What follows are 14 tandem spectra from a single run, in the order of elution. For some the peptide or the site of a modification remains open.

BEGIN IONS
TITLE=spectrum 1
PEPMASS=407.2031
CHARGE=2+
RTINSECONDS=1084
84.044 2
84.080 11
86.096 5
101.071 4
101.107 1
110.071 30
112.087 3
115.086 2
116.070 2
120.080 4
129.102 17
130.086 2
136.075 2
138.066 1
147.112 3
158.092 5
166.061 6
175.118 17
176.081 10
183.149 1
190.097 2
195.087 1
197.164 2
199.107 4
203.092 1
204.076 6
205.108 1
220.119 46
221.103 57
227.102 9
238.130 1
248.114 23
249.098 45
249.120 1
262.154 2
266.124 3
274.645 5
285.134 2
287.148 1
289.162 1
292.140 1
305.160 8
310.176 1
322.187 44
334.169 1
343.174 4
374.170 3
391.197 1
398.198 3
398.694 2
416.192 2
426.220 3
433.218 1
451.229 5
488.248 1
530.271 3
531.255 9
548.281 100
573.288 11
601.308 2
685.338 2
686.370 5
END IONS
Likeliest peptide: no peptide assigned

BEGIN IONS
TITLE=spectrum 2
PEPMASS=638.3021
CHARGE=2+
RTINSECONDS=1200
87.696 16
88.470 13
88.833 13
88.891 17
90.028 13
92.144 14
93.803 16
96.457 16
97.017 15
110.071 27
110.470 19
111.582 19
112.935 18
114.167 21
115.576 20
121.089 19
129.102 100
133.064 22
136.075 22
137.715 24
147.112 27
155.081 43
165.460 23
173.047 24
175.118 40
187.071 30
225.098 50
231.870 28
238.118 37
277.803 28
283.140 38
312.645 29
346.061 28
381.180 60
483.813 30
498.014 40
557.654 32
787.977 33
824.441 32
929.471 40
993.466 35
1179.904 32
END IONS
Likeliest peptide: unidentified

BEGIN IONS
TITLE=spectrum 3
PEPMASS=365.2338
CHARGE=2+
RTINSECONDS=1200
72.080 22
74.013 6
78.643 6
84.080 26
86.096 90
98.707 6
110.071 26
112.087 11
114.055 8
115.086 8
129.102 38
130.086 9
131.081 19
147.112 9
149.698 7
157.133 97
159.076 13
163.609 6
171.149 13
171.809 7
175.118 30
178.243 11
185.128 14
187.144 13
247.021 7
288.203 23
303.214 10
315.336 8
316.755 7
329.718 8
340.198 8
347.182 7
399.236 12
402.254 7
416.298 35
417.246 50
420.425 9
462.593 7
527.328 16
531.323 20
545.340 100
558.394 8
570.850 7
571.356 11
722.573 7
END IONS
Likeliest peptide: unidentified

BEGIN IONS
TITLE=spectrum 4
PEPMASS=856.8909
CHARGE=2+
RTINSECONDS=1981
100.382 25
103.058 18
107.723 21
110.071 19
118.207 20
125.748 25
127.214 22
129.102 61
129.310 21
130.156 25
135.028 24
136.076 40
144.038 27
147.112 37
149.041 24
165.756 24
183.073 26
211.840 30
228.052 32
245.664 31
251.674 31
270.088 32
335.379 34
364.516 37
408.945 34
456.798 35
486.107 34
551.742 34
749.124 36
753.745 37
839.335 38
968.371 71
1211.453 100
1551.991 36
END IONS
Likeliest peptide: not identified

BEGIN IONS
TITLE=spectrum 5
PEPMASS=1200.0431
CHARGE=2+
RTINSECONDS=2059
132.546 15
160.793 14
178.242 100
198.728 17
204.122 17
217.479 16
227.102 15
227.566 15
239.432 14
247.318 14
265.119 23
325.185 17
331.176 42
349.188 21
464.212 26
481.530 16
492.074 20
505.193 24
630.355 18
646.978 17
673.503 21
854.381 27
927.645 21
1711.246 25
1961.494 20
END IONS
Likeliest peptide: not identified

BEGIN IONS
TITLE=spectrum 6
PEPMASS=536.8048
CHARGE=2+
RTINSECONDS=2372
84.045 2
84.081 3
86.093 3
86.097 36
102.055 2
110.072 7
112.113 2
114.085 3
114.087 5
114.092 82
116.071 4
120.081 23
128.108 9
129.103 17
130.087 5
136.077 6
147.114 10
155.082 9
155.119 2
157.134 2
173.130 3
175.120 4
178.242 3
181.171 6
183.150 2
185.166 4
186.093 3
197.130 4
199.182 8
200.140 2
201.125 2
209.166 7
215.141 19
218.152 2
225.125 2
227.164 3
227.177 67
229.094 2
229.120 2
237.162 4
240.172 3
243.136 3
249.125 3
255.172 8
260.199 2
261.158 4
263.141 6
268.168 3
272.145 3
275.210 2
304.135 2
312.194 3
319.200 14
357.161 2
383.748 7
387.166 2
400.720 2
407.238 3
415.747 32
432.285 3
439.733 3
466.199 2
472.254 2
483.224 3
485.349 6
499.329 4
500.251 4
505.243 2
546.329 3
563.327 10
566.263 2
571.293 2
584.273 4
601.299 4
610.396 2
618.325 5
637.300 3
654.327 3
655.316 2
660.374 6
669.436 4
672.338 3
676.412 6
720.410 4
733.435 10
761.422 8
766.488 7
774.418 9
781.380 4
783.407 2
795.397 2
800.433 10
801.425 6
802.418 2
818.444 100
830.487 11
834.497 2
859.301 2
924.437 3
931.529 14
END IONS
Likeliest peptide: EIPGIGVM[+15.9949]LK (moderate, 80%)
Fragment matches:
E-H2O immonium 84.05
K-NH3 immonium 84.08
L/I immonium 86.10
a1 102.06
y1-H2O 129.10
y1-NH3 130.09
y1 147.11
a2 215.14
b2-H2O 225.13
b2 243.14
y2 260.20
internal IPG 268.17
internal GVM[+15.9949] 304.14
a3 312.19
y8-CH4SO++ 383.75
y3 407.24
y8++ 415.75
y5-CH4SO 499.33
y5 563.33
internal PGIGVM[+15.9949] 571.29
y7-CH4SO 669.44
y6 676.41
y7 733.44
y8-CH4SO 766.49
y8 830.49

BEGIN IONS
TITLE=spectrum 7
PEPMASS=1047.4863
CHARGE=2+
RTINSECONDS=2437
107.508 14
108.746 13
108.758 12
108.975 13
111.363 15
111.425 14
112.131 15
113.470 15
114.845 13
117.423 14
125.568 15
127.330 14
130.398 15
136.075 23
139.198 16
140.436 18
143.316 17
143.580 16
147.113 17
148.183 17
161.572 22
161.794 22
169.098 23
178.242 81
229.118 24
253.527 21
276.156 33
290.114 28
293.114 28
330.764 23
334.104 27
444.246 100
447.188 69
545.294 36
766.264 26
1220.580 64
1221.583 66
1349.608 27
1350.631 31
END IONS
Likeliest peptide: no peptide assigned

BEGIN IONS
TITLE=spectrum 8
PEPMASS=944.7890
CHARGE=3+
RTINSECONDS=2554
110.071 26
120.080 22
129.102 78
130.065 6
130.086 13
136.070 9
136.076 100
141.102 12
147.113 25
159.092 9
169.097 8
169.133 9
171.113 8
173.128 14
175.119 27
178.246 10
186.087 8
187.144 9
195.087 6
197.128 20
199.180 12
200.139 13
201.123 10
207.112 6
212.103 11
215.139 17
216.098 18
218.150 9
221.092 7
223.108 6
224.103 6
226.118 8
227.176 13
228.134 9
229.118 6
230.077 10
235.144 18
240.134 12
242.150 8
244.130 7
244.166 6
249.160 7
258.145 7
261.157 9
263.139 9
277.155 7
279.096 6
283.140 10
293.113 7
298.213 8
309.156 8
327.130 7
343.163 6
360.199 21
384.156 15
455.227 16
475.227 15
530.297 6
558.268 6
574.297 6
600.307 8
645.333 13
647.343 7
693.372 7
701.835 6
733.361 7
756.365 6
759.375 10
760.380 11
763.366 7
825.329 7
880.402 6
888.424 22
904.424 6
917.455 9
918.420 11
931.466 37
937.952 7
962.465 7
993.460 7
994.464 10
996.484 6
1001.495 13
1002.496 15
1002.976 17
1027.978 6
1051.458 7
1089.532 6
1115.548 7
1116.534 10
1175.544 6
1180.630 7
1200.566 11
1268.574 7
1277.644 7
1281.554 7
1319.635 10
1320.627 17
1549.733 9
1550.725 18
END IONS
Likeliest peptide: unidentified
Several fragments fit a peptide of similar m/z: YGYVDNLPNDKTEGFNIENAVDANR (3+, m/z 943.44): y1 175.12, b2 221.09, y3 360.20, b3 384.16, y4 475.23, y5 574.30, y6 645.33, y7 759.38, y9 1001.50, y10 1115.55, y12 1319.64, y14 1549.73

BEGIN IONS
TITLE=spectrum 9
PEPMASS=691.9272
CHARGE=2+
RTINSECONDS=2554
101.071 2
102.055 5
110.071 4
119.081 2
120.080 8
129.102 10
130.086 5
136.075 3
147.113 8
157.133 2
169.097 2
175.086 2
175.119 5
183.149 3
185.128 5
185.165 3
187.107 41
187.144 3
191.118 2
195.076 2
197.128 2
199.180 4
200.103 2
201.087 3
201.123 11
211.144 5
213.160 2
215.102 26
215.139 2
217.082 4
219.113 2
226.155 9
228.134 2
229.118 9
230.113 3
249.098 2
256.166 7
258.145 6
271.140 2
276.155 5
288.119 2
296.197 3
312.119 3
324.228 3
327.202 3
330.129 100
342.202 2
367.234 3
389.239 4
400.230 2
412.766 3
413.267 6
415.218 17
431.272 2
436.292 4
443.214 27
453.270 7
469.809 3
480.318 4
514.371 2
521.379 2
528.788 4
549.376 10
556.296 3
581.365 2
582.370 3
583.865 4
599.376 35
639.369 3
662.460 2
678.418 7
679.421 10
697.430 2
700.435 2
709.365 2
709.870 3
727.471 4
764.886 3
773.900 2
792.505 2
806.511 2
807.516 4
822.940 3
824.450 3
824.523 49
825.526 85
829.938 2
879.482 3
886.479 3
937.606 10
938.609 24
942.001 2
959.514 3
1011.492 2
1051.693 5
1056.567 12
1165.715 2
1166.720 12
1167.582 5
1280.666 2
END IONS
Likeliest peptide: unassigned
Several fragments fit a peptide of similar m/z: ALAAPGSDADLILR (2+, m/z 691.88): y1 175.12, b2 185.13, b3 256.17, b4 327.20, y4 514.37, y6 700.44, y9 959.51, y10 1056.57

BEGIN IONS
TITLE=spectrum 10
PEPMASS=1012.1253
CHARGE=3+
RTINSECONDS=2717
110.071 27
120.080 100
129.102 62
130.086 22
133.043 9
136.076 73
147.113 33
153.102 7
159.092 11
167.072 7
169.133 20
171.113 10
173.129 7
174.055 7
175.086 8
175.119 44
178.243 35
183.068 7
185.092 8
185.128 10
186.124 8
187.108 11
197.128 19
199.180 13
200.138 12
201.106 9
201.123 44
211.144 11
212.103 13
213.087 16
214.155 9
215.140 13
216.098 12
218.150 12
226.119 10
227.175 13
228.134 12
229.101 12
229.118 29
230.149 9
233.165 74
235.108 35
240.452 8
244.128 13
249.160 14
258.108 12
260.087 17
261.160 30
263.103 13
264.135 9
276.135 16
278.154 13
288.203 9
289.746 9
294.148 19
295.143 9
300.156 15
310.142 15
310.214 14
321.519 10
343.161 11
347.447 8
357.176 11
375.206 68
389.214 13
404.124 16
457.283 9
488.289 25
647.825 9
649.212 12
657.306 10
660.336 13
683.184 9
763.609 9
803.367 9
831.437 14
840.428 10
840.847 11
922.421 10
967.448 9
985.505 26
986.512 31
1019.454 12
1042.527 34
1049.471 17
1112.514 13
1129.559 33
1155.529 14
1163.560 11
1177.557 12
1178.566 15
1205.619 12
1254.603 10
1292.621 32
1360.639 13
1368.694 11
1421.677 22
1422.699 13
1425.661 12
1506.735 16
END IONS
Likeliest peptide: FLSGDYEDVC[+57.0215]DQVSELKQTC[+57.0215]GDIPMK (high, 90%)
Molecular formula: C128H200N32O47S3 | Matched intensity: 35% | Order not shown by the fragments: F1-L2, S3-V13, S14-L16, Q18-C20, G21-D22
Fragment matches:
F immonium 120.08
y1-H2O 129.10
y1-NH3 130.09
C(cam) immonium 133.04
Y immonium 136.08
y1 147.11
a2 233.17
internal SGD 260.09
b2 261.16
y2 278.15
internal DQV 343.16
y3 375.21
internal C[+57.0215]DQ 404.12
y4 488.29
y6 660.34
y9 1049.47
y10 1177.56
y10 iso1 1178.57
y13 1506.74
Likely interfering peptide: DFDPNKKYPVIFFQYSGPGSQQVVDR (3+, m/z 1011.17): y1 175.12, b2 263.10, y3 389.21, y9 985.51, y10 1042.53, y11 1129.56, y12 1292.62

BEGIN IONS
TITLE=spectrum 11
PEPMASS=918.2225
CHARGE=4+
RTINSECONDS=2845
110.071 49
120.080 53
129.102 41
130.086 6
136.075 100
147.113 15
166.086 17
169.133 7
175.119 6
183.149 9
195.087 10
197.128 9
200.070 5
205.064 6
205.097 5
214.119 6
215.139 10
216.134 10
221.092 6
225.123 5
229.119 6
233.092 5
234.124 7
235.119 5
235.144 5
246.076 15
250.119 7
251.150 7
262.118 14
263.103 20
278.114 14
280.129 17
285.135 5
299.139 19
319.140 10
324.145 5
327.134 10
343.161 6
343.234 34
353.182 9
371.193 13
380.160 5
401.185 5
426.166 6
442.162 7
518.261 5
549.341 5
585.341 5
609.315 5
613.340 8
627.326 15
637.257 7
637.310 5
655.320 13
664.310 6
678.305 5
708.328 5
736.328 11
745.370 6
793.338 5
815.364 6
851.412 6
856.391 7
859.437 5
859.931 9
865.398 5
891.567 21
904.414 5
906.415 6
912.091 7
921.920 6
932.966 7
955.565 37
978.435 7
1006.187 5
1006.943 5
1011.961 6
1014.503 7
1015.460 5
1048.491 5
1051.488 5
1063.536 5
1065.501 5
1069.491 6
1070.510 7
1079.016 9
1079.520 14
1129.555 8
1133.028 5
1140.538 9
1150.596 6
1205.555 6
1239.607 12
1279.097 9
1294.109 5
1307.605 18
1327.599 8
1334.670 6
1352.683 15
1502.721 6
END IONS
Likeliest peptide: no peptide assigned
Several fragments fit a peptide of similar m/z: EIQFHPTTDAVLHIDFYEVNESKPIVM[+15.9949]GVPVK (4+, m/z 917.97): y1 147.11, y3 343.23, b3 371.19, b4 518.26, b5 655.32, y9 955.57, b9 1069.49, b10 1140.54, b11 1239.61, b12 1352.68

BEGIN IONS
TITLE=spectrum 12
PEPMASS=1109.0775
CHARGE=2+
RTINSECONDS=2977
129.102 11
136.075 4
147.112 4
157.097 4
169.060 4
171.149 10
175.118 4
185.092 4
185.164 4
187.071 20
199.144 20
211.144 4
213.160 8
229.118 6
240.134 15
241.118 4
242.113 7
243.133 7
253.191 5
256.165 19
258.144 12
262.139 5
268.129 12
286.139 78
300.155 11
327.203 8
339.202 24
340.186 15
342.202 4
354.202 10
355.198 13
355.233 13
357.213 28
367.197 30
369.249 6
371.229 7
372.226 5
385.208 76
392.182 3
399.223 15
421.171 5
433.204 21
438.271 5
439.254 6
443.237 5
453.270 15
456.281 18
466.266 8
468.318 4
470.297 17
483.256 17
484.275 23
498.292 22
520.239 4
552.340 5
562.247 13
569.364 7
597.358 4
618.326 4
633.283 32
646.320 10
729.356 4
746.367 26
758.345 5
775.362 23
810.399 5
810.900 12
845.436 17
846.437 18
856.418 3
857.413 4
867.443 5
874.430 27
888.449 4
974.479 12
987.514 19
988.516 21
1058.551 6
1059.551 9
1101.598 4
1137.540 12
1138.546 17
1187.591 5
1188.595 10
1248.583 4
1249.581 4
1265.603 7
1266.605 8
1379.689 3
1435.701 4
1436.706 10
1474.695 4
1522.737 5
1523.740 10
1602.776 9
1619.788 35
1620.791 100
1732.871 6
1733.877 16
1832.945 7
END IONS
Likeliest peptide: no confident match
Several fragments fit a peptide of similar m/z: EGVVVLPSGLQYEVIAEGNDK (2+, m/z 1108.57): y1 147.11, b2 187.07, y2 262.14, b3 286.14, b4 385.21, y4 433.20, b5 484.28, y5 562.25, b6 597.36, y6 633.28, y7 746.37, y8 845.44, y9 974.48, y10 1137.54, y11 1265.60, y13 1435.70, y14 1522.74, y15 1619.79, y16 1732.87

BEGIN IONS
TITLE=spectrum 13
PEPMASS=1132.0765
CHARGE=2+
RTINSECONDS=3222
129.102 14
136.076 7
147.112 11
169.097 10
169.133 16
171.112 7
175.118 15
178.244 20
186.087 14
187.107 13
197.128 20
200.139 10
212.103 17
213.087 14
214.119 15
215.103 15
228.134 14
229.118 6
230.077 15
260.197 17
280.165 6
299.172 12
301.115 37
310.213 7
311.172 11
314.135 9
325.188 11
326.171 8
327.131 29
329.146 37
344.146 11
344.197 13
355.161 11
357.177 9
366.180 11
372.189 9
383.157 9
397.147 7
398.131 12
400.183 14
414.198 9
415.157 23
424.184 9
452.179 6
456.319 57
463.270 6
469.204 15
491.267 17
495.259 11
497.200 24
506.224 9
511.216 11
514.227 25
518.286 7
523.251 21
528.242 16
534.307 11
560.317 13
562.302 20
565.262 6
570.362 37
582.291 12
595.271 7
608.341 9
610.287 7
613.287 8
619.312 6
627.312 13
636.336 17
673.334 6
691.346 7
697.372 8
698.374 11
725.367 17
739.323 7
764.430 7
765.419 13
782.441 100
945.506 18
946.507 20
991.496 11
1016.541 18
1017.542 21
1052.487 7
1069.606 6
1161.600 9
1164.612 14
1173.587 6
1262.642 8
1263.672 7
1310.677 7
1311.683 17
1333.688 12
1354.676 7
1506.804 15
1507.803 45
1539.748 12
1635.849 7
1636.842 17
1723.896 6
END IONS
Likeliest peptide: no confident match
Several fragments fit a peptide of similar m/z: VNDANIEPVFFAYPDNPVLK (2+, m/z 1131.57): y1 147.11, b2 214.12, y2 260.20, b3 329.15, b4 400.18, y4 456.32, b5 514.23, y5 570.36, b6 627.31, y7 782.44, y8 945.51, y9 1016.54, y11 1310.68, y13 1506.80, y14 1635.85

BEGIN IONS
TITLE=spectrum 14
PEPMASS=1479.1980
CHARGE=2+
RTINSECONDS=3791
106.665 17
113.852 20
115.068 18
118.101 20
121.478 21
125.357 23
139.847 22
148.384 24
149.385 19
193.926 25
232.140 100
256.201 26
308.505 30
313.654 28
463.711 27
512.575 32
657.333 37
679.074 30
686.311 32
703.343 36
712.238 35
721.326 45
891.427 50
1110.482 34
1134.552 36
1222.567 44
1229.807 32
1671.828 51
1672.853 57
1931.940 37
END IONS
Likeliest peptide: [-17.0265]-QIISDMAALTKNTWDIM[+15.9949]QLQM[+15.9949]DYGR (very low, 25%) / [-17.0265]-QIISDM[+15.9949]AALTKNTWDIM[+15.9949]QLQMDYGR (very low, 5%) / [-17.0265]-QIISDM[+15.9949]AALTKNTWDIMQLQM[+15.9949]DYGR (very low, 5%)
Fragment matches for the leading candidate:
y2 232.14
y6-CH4SO 721.33
b15 1671.83
b17 1931.94

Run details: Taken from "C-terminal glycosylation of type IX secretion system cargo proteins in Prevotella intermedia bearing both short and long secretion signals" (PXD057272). Species sampled: Prevotella intermedia ATCC 25611 = DSM 20706. Recorded for this sample: strain: ATCC 25611; medium: brain-heart infusion and tryptic soy broth with hemin, vitamin K and cysteine; time: 24 h growth. The protease here was trypsin. The instrument used was Orbitrap Fusion Lumos.